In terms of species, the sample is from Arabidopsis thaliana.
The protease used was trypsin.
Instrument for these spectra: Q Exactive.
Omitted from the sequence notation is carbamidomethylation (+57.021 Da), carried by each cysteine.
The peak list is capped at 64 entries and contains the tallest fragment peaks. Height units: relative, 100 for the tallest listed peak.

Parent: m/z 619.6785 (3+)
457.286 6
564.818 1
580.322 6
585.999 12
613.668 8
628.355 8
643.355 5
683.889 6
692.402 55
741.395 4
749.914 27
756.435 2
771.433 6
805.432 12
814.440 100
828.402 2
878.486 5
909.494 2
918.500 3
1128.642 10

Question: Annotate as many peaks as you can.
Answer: {"y9^2": 564.818, "precursor-H2O^3": 613.668, "y11-NH3^2": 683.889, "y11^2": 692.402, "y12-NH3^2": 741.395, "y12^2": 749.914, "y6": 771.433, "y13-H2O^2": 805.432, "y13^2": 814.440, "y14^2": 878.486, "y7": 918.500, "y9": 1128.642}

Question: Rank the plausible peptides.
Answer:
#1 TKEDVRPIFWANRPK [confident, 99%]

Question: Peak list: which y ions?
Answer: y6, y7, y9, y11, y12, y13 and y14.

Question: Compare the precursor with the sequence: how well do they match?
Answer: Error +4.3 ppm vs. calculated m/z 619.6758.

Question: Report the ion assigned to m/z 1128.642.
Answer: At m/z 1128.642: y9, corresponding to the last 9 residues (PIFWANRPK), charge 1+.